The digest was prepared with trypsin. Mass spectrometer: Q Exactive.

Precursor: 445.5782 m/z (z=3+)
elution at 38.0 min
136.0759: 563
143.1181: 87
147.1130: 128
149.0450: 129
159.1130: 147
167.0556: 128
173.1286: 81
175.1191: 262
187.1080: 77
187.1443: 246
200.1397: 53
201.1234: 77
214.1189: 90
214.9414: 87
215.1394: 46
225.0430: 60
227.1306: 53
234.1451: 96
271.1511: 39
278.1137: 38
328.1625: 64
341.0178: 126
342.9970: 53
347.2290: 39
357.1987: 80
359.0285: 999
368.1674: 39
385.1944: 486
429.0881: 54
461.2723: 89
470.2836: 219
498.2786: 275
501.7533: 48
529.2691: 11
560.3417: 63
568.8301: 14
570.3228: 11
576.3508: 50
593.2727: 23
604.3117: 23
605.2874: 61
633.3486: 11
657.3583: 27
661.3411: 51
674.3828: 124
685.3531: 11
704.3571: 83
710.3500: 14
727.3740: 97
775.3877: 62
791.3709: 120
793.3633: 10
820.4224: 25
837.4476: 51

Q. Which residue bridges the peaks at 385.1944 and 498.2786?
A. The two peaks differ by 113.0842; this matches leucine or isoleucine (L/I), residue mass 113.0841.

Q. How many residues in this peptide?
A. Residues: 11.

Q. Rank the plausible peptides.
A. RNNIYNVNISK
Probability correct: 0.99

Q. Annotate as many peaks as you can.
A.
| m/z | ion |
|---|---|
| 136.0759 | imm Y |
| 147.1130 | y1 |
| 234.1451 | y2 |
| 271.1511 | b2 |
| 328.1625 | int NVN |
| 347.2290 | y3 |
| 357.1987 | a3 |
| 368.1674 | b3-NH3 |
| 385.1944 | b3 |
| 461.2723 | y4 |
| 470.2836 | a4 |
| 498.2786 | b4 |
| 560.3417 | y5 |
| 633.3486 | a5 |
| 657.3583 | y6-NH3 |
| 661.3411 | b5 |
| 674.3828 | y6 |
| 775.3877 | b6 |
| 820.4224 | y7-NH3 |
| 837.4476 | y7 |

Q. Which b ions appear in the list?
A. b2, b3, b4, b5 and b6.

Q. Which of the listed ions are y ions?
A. y1, y2, y3, y4, y5, y6 and y7.

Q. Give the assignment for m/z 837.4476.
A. At m/z 837.4476: y7, corresponding to the last 7 residues (YNVNISK), charge 1+.

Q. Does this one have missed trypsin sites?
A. missed=1; after R1.